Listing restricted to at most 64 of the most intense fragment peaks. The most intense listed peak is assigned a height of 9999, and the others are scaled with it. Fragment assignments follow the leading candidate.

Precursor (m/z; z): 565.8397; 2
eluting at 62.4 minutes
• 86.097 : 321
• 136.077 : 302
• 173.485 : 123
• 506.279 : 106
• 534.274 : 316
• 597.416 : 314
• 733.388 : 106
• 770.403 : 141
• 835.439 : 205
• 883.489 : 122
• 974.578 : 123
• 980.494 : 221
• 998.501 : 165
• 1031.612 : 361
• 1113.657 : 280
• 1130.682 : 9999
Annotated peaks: 86.097 = imm. L/I | 534.274 = b4 | 597.416 = y5 | 770.403 = b6-17 | 883.489 = b7-17 | 974.578 = y8
ID: RTFEPRLLV - 90%
Theoretical neutral mass: 1129.6608 Da | Mass error: +3.6 ppm | Intensity explained: 10% | Bond coverage: 2 of 8 | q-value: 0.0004 | Protein: Vam6/Vps39-like protein (VPS39, Q96JC1) | Residues: 268-276 | Residues whose order the peaks leave open: T2-E4, P5-V9

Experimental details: organism=Homo sapiens. Recorded for this sample: run type: fraction series; strain: SK-N-MC expressing HLA-A*02:01; material: cells; health: Ewing sarcoma; treatment: untreated; extract: HLA class I peptides (bb7.2 immunoprecipitation); fraction: 6. Undigested sample; no protease applied. Data acquired on Orbitrap Fusion.